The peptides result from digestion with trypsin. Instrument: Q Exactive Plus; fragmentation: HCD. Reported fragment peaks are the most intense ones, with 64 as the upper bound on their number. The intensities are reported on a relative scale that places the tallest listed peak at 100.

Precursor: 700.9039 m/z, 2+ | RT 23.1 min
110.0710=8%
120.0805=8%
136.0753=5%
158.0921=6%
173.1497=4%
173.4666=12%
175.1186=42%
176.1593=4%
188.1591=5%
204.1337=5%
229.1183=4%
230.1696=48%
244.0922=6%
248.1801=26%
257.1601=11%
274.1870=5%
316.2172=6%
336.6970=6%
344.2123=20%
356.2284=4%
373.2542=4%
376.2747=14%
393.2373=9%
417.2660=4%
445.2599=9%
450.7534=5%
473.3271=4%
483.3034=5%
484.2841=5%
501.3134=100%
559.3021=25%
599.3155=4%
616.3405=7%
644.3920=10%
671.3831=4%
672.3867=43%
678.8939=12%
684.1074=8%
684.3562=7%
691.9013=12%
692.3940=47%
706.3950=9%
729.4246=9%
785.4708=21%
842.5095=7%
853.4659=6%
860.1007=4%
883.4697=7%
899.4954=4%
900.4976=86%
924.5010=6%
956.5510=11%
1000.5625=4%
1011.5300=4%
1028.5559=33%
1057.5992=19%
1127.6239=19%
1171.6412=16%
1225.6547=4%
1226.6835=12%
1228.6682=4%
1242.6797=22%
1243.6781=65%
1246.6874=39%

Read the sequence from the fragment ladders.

With a charge of 2+, the precursor at m/z 700.9039 amounts to 1399.793 Da as a neutral molecule.

Beginning at water plus a proton (19.018), read the y ions from the C-terminus:
y1 175.1186: +156.1008 = R
y2 274.1870: +99.0684 = V
y3 373.2542: +99.0672 = V
y4 501.3134: +128.0592 = Q
y5 616.3405: +115.0271 = D
y6 729.4246: +113.0841 = L/I
y7 842.5095: +113.0849 = L/I
y8 956.5510: +114.0415 = N
y9 1057.5992: +101.0482 = T
Gap between the last y ion and the whole peptide (MH+): 343.20 = N with the terminal +229.16

b ladder (N-terminus first), start = proton (1.007):
b1 344.2123: +343.2050 = N with the terminal +229.16
b2 445.2599: +101.0476 = T
b3 559.3021: +114.0422 = N
b4 672.3867: +113.0846 = L/I
b5 785.4708: +113.0841 = L/I
b6 900.4976: +115.0268 = D
b7 1028.5559: +128.0583 = Q
b8 1127.6239: +99.0680 = V
b9 1226.6835: +99.0596 = V
Going from the last b ion to the whole peptide (MH+ minus water): 156.11 = R

Spectrum assigned to [+229.1629]-NTNILDQVVR (calc. 1399.799 Da). Note that the steps do not separate L from I.

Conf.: almost certain, 99%
Fragment annotation: 175.1186 -> y1 | 274.1870 -> y2 | 373.2542 -> y3 | 501.3134 -> y4 | 616.3405 -> y5 | 729.4246 -> y6 | 842.5095 -> y7 | 956.5510 -> y8 | 1057.5992 -> y9 | 344.2123 -> b1 | 445.2599 -> b2 | 559.3021 -> b3 | 672.3867 -> b4 | 785.4708 -> b5 | 900.4976 -> b6 | 1028.5559 -> b7 | 1127.6239 -> b8 | 1226.6835 -> b9 | 158.0921 -> y1-NH3 | 257.1601 -> y2-NH3 | 356.2284 -> y3-NH3 | 483.3034 -> y4-H2O | 484.2841 -> y4-NH3 | 599.3155 -> y5-NH3 | 883.4697 -> b6-NH3 | 1011.5300 -> b7-NH3 | 316.2172 -> a1 | 417.2660 -> a2 | 644.3920 -> a4 | 1000.5625 -> a7 | 691.9013 -> p-H2O²⁺ | 692.3940 -> p-NH3²⁺ | 229.1183 -> internal LD | 244.0922 -> internal DQ | 230.1696 -> whole tag